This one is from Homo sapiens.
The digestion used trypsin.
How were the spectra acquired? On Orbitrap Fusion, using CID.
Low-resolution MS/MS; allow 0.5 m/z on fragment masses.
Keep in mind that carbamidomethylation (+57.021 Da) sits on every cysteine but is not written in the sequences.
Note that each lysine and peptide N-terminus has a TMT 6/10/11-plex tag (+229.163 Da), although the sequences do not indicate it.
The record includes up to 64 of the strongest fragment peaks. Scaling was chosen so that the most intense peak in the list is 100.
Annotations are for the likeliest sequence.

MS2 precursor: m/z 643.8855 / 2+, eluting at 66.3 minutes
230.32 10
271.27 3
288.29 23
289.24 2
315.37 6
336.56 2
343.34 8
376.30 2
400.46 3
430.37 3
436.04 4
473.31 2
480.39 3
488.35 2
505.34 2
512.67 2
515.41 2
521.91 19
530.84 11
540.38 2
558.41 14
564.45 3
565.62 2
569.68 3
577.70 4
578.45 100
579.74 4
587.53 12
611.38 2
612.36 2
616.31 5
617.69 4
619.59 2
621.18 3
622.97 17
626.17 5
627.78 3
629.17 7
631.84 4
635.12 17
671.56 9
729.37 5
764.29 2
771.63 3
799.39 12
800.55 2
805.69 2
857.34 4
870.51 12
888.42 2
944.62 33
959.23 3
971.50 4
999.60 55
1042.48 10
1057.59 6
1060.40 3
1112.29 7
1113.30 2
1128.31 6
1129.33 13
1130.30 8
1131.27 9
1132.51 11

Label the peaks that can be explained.
288.29 is y2, 488.35 is y4, 616.31 is y5, 944.62 is y8, 343.34 is b1, 430.37 is b2, 558.41 is b3, 671.56 is b4, 870.51 is b6, 999.60 is b7, 271.27 is y2-NH3, 540.38 is b3-H2O, 315.37 is a1, 771.63 is a5, 635.12 is precursor-H2O++

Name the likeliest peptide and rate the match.
ISQLQAELR
Conf.: 0.99

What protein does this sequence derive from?
Galactosylgalactosylxylosylprotein 3-beta-glucuronosyltransferase 3 (B3GAT3, O94766), residues 51 to 59.

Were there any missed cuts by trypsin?
It has none.

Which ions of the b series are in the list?
b1, b2, b3, b4, b6 and b7.

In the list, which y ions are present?
y2, y4, y5 and y8.